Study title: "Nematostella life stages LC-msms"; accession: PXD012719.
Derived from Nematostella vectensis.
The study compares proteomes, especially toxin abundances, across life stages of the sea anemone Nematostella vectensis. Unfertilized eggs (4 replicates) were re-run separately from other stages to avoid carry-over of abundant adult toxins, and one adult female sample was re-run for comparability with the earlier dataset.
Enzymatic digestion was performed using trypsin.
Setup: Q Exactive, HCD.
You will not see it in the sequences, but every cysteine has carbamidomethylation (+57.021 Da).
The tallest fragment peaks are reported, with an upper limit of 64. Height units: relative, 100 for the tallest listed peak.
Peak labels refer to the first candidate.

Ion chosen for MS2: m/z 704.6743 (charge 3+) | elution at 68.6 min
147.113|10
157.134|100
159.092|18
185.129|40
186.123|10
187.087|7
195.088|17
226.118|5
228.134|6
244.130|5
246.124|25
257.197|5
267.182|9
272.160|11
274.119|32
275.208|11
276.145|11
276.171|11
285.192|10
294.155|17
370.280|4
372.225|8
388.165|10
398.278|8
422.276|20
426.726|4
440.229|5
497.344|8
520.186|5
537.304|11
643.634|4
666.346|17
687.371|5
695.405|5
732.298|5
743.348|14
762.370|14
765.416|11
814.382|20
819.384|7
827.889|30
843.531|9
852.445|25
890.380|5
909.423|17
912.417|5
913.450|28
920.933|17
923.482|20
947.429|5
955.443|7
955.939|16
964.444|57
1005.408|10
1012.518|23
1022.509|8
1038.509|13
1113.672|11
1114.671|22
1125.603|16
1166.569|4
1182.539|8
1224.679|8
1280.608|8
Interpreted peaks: {"147.113": "y1 +K", "275.208": "y2 +K", "422.276": "y3 +F", "537.304": "y4 +D", "666.346": "y5 +E", "765.416": "y6 +V", "852.445": "y7 +S", "426.726": "y7^2", "923.482": "y8 +A", "1038.509": "y9 +D", "1166.569": "y10 +Q", "1280.608": "y11 +N", "762.370": "y13^2 +DK", "827.889": "y14^2 +M", "920.933": "y15^2 +W", "964.444": "y16^2 +S", "185.129": "b2 +AI", "272.160": "b3 +S", "257.197": "y2-H2O", "819.384": "y14-NH3^2", "912.417": "y15-NH3^2", "955.443": "y16-H2O^2", "955.939": "y16-NH3^2", "440.229": "b4-H2O", "157.134": "a2", "244.130": "internal DK", "246.124": "internal SW-CO", "274.119": "internal SW", "276.171": "internal FK", "520.186": "internal SWMD", "159.092": "immonium W"}
Peptide: AISWMDKNQDASVEDFKK
Match confidence: very strong
Formula: C92H142N24O31S | Theoretical neutral mass: 2110.9994 Da | Intensity explained: 61% | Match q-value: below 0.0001 | Protein: Endoplasmic reticulum chaperone BIP (NEMVEDRAFT_v1g216823, A7SSL5) | Organism: Nematostella vectensis | Measured neutral mass: 2111.001 Da | Order not shown by the fragments: A1-I2, D6-K7